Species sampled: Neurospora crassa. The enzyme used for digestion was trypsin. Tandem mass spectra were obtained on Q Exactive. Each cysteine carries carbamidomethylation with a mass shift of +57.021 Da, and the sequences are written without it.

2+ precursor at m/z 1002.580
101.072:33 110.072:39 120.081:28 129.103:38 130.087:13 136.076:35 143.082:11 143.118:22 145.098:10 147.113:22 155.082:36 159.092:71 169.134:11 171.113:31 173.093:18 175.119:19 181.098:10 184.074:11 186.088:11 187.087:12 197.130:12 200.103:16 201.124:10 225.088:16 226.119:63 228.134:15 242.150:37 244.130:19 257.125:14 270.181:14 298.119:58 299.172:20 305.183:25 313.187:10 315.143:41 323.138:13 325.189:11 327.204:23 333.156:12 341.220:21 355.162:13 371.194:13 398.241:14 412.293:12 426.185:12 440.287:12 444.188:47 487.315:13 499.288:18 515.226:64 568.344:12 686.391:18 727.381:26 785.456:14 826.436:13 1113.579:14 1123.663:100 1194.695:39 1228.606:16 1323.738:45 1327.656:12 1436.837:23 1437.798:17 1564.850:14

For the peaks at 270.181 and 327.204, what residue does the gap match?
The residue mass of glycine (G) is 57.021, which matches the gap of 57.023.

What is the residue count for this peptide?
Residues: 19.

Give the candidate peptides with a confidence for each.
1. AVVGLQIEAPQLVAQIQAR (very strong, 99%)

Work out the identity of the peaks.
Q immonium	101.072
a2	143.118
b2	171.113
y1	175.119
b3	270.181
int(GLQ)	299.172
int(AQI)	313.187
b4	327.204
int(QLV)	341.220
int(QIE)	371.194
int(VGLQ)	398.241
a5	412.293
b5	440.287
b6	568.344
y6	686.391
y7	785.456
y10	1123.663
y11	1194.695
y12	1323.738
y13	1436.837

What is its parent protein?
Uncharacterized protein (NCU00265, Q7RZU8), residues 273 to 291.

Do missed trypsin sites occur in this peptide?
Missed cleavages: none.